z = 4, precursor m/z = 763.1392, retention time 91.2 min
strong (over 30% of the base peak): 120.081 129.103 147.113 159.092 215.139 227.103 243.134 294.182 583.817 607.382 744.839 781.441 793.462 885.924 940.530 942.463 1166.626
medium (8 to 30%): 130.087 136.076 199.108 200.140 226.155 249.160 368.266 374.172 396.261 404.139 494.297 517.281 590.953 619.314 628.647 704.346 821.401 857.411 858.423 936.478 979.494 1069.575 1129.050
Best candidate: IEDEKKDEEKEDPKGIPEFWLTVFK [99%]
PTMs: none
Precursor error: -1.8 ppm
Backbone bonds with an ion: 14 of 24
Protein: Nucleosome assembly protein 1-like 1 (NAP1L1, P55209)
Position in protein: 152-176
Species: Homo sapiens
Residues the ladder does not order: D3-D7, E8-D12, P13-K14, T22-V23
Fragment ions:
b12(2+): 744.839
y9: 1166.626
y9(2+): 583.817
y1-H2O: 129.103
b16(2+): 942.463
a2: 215.139
imm F: 120.081
y13(2+): 781.441
y2: 294.182
y7: 940.530
y1: 147.113
imm W: 159.092
PE internal: 227.103
y6: 793.462
y5: 607.382
b15(2+): 885.924
b2: 243.134
PK internal: 226.155
y4: 494.297
PKGI internal: 396.261
PE-CO internal: 199.108
b16(3+): 628.647
y24(3+): 979.494
b7: 858.423
y8: 1069.575
y1-NH3: 130.087
y23(3+): 936.478
b15(3+): 590.953
PEF internal: 374.172
b19(2+): 1129.050
b14(2+): 857.411

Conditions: Source species: Homo sapiens. Conditions of this sample: material: bladder tissue; method: LC-MS/MS, Q Exactive HF. The proteins underwent trypsin digestion. The fragmentation method was HCD.